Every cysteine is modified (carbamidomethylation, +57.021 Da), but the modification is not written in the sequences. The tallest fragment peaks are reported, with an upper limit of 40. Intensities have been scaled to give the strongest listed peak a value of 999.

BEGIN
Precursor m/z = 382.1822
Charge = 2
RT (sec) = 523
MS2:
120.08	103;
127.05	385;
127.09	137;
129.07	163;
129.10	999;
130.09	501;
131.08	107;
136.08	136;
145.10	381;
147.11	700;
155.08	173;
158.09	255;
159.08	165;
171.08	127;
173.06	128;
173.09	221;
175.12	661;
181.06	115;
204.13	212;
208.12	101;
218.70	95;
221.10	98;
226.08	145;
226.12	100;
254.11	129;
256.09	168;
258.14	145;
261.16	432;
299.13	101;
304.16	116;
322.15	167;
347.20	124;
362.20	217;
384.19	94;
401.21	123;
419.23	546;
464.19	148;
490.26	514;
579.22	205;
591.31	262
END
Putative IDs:
1. GDTAGTGGK, probability 99%
PTMs: none
Calculated monoisotopic mass: 762.3508 Da
Matched intensity: 56%
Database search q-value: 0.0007
From protein: Elongation factor P (efp, B4EXC9)
Species: Proteus mirabilis
Neutral mass: 762.350 Da
Matched peaks:
y1: 147.11
y2: 204.13
y3: 261.16
y4: 362.20
y5: 419.23
y6: 490.26
y7: 591.31
b2: 173.06
y1-H2O: 129.10
y1-NH3: 130.09
y4-NH3++: 173.09
y5-H2O: 401.21
b3-H2O: 256.09
internal AG: 129.07
internal GT-CO: 131.08
internal GT: 159.08

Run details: Species in the dataset: Candida albicans and Proteus mirabilis HI4320. The sample: strain: HI4320; medium: KBM cell culture medium; treatment: none (unconditioned medium); time: 5 h. Protein cleavage by trypsin. The peptides were measured on Q Exactive HF.